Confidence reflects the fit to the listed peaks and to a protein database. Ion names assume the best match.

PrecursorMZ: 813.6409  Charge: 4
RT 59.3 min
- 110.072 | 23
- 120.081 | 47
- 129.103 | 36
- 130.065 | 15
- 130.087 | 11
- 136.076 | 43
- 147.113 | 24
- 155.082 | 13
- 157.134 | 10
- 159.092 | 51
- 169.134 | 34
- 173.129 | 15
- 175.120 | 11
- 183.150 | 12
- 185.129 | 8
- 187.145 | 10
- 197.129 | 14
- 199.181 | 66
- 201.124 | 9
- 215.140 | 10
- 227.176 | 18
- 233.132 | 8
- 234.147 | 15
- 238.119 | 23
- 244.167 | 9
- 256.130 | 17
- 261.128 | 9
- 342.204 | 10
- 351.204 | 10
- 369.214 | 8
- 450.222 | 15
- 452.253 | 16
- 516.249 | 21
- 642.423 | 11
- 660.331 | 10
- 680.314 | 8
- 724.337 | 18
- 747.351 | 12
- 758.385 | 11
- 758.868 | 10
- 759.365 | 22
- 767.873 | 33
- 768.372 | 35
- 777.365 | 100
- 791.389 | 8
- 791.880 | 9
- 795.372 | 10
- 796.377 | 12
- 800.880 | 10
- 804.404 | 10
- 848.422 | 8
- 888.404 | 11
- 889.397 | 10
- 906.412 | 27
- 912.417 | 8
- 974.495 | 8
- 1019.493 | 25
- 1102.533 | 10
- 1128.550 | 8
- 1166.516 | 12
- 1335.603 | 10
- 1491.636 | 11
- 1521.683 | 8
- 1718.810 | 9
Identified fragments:
147.113	y1
234.147	y2
450.222	y4
680.314	y6
777.365	y7
906.412	y8
1019.493	y9
1166.516	y10
767.873	y14++
227.176	b2
342.204	b3
1335.603	b12
1521.683	b13
129.103	y1-H2O
130.087	y1-NH3
888.404	y8-H2O
1102.533	y10-CH4SO
758.868	y14-H2O++
199.181	a2
155.082	internal GP
169.134	internal PV-CO
187.145	internal TL-CO
197.129	internal PV
215.140	internal TL
233.132	internal LM(ox)-CO
238.119	internal GPT-H2O
256.130	internal GPT
261.128	internal LM(ox)
351.204	internal PVPG
369.214	internal PGTL
452.253	internal PVPGT
516.249	internal PGTLM(ox)
110.072	immonium H
120.081	immonium F
136.076	immonium Y
159.092	immonium W
768.372	y14++ 13C
Likeliest peptide: LIDYGFHGPTM(ox)SWPVPGTLM(ox)IEPTESESK, probability 0.90
Formula: C146H219N33O47S2 | Precursor mass error: +4.4 ppm | Intensity explained: 74% | Bond coverage: 13 of 28 | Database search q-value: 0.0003 | Observed mass: 3250.534 Da | Residues the ladder does not order: Y4-S12, P14-V15, P16-L19, T24-E25, S26-E27

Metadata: Protease for the digest: trypsin. Fragmentation method: HCD.